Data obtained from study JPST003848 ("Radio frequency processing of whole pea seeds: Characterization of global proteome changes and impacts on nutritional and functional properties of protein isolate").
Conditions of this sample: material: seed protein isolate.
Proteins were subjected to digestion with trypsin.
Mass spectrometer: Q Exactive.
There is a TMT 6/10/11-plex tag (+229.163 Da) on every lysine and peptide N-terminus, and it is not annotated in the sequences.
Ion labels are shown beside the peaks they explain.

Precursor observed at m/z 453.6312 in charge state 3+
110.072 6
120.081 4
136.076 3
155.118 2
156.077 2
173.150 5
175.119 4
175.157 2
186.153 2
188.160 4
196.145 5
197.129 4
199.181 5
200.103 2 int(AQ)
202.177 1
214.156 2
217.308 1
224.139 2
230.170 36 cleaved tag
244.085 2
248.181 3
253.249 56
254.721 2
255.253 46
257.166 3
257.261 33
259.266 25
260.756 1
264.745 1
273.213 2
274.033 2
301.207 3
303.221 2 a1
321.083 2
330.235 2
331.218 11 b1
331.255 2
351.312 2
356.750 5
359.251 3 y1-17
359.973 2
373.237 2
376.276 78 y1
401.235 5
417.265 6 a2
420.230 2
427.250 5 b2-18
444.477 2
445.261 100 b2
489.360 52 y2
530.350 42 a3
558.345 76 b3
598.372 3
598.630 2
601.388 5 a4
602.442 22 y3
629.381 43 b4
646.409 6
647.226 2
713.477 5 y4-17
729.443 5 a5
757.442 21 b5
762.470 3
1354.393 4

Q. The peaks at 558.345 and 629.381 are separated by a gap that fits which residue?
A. Between the peaks lies a gap of 71.036, matching alanine (A), for which the residue mass is 71.037.

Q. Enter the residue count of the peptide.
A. It has 8 residues.

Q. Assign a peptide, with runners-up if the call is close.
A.
  TNLAQLIK | 99%

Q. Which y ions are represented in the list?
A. y1, y2 and y3.